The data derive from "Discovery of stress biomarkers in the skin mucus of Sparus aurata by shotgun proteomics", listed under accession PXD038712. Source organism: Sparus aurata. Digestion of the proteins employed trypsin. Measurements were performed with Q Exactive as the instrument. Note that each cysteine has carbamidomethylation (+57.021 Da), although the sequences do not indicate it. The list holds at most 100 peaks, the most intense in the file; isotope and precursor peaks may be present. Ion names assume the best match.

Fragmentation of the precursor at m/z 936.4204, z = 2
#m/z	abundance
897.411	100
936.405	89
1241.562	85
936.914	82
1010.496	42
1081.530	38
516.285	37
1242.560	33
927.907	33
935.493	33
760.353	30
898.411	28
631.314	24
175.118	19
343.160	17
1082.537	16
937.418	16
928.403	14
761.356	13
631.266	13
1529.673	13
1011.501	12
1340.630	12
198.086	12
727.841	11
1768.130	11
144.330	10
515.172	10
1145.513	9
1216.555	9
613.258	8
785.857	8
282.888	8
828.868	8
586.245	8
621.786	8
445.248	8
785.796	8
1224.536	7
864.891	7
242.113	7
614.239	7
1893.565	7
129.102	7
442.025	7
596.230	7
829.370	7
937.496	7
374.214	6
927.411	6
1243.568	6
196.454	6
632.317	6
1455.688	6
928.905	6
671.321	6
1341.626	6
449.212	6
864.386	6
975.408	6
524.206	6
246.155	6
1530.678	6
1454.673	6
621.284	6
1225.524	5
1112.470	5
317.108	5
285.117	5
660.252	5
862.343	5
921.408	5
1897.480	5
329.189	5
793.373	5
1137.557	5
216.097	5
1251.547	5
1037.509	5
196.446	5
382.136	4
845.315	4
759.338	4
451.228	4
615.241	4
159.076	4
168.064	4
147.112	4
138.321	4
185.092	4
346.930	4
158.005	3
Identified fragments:
y1 +R	175.118
y2 +A	246.155
y3 +Q	374.214
y4 +A	445.248
y5 +A	516.285
y6 +D	631.314
y7 +E	760.353
y8 +H	897.411
y9 +I	1010.496
y10 +A	1081.530
y11 +C	1241.562
y11++	621.284
y12 +V	1340.630
y13 +N	1454.673
y13++	727.841
y15++ +SD	828.868
y16++ +A	864.386
b3 +GSA	216.097
b7	631.266
b10 +CAI	975.408
b11 +H	1112.470
y11-NH3	1224.536
b3-H2O	198.086
b4-H2O	285.117
b6-NH3	515.172
b7-H2O	613.258
b7-NH3	614.239
precursor-H2O++	927.411
precursor-NH3++	927.907
internal SA	159.076
internal SDN	317.108
internal HED	382.136
internal AIHE	451.228
b7-NH3 iso1	615.241
y11++ iso1	621.786
y6 iso1	632.317
y7 iso1	761.356
y15++ iso1	829.370
y16++ iso1	864.891
y8 iso1	898.411
precursor-NH3++ iso1	928.403
precursor-NH3++ iso2	928.905
y9 iso1	1011.501
y10 iso1	1082.537
y11 iso1	1242.560
y11 iso2	1243.568
y12 iso1	1341.626
y13 iso1	1455.688
Match: GSASDNVCAIHEDAAQAR (prob. 99%)
PTMs: only the fixed ones
Mass error: +1.8 ppm
Matched intensity: 61%
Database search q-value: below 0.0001
Protein: Cystatin-C-like (LOC115596309, A0A671YRD3)
Residues: 87-104
Precursor neutral mass: 1870.826 Da
Order taken from the database: G1-S2, S4-D5